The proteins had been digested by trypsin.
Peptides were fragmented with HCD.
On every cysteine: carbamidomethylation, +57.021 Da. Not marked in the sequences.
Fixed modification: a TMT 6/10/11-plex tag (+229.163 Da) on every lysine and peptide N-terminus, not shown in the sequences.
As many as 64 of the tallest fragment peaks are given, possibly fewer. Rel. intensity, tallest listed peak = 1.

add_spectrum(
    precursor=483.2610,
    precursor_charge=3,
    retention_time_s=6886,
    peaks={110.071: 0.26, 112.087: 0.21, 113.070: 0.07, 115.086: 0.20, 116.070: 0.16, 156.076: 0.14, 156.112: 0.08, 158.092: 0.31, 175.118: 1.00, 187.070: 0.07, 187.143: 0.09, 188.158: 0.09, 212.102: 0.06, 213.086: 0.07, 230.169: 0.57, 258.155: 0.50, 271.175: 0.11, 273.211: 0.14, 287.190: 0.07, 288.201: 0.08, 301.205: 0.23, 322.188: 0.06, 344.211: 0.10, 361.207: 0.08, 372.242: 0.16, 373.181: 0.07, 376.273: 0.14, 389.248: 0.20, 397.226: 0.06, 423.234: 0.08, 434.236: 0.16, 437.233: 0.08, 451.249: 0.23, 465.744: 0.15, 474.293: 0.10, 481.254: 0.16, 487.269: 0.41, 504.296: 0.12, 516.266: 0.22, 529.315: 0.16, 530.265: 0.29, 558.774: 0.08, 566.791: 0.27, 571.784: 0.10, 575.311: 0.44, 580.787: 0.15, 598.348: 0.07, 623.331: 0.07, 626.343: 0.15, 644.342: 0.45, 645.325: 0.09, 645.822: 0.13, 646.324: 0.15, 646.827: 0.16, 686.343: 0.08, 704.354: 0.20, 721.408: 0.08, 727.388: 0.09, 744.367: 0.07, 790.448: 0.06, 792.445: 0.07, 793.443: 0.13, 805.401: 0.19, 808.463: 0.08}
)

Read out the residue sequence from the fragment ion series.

The precursor m/z of 483.2610 at charge 3+ translates to a neutral mass of 1446.761 Da.

y-ion series, C-terminus onward, starting at 19.018 (water plus a proton):
y1 175.118: +156.100 = R
y2 288.201: +113.083 = L/I
y3 389.248: +101.047 = T
y(n) 575.311: +186.063 = possibly W, or A + D, or E + G (order not shown)
y(n) 704.354: +129.043 = E
y(n) 805.401: +101.047 = T
From the final y ion to the whole peptide (MH+): 642.37 = residues left unassigned

b ladder from the N-terminus, baseline proton = 1.007:
b1 301.205: +300.198 = A with the terminal +229.16
b2 372.242: +71.037 = A
b3 487.269: +115.027 = D

The complement of y 805.401 lies 156.11 from b 487.269: R

Together the steps give AADRTE[186.063]TLR, with each open stretch written as its mass. L is written for L/I.

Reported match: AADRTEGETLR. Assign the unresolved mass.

The gap of 186.063 is GE, calculated 186.064.
The peptide's calculated mass is 1446.763 Da.

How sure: 0.99
Fragment ions: R-NH3 immonium (112.087), y1-NH3 (158.092), y1 (175.118), internal AD (187.070), whole tag (230.169), internal RT (258.155), y2-NH3 (271.175), a1 (273.211), y2 (288.201), b1 (301.205), b4++ (322.188), b2 (372.242), internal DRT (373.181), y3 (389.248), b6++ (437.233), b7++ (465.744), y8++ (481.254), b3 (487.269), b8++ (530.265), b9-H2O++ (571.784), y5 (575.311), b9++ (580.787), b4-NH3 (626.343), y6-H2O (686.343), y6 (704.354), b5-NH3 (727.388), y7 (805.401)